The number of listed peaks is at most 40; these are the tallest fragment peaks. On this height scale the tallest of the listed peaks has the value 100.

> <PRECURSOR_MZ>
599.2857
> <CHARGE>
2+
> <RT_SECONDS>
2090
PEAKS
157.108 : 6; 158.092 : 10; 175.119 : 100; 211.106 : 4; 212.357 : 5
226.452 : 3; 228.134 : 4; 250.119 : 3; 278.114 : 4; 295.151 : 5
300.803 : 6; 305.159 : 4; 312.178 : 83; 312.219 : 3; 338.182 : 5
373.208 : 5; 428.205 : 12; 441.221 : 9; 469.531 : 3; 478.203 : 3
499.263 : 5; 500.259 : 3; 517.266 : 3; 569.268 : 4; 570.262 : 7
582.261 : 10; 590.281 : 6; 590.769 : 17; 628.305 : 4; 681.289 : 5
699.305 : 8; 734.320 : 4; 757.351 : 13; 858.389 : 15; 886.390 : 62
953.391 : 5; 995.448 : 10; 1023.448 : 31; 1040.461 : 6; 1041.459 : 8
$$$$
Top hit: LNDREEEHR
Posterior probability: 99%
Next best: none in contention
Modifications: none
Molecular formula: C47H76N18O19
Calculated mass: 1196.5534 Da
Precursor mass error: +2.9 ppm
Backbone bonds with an ion: 7 of 8
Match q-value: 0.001
Observed mass: 1196.557 Da
Specificity: one end was not made by the enzyme
Peak identities: 157.108 y(1)-H2O | 158.092 y(1)-NH3 | 175.119 y(1) | 211.106 b(2)-NH3 | 228.134 b(2) | 295.151 y(2)-NH3 | 312.178 y(2) | 428.205 y(6)²⁺ | 441.221 y(3) | 499.263 b(4) | 570.262 y(4) | 590.281 parent-H2O²⁺ | 590.769 parent-NH3²⁺ | 628.305 b(5) | 681.289 y(5)-H2O | 699.305 y(5) | 757.351 b(6) | 858.389 a(7) | 886.390 b(7) | 995.448 a(8) | 1023.448 b(8)

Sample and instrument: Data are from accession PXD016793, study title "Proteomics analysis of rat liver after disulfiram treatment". The specimen is from Rattus norvegicus. Sample details: strain: Sprague-Dawley; material: liver; treatment: disulfiram; dose: 100 mg/kg body weight; medium: standard diet; time: 12 weeks. Enzymatic digestion was performed using trypsin. Fragmentation was carried out by HCD, with Q Exactive as the instrument.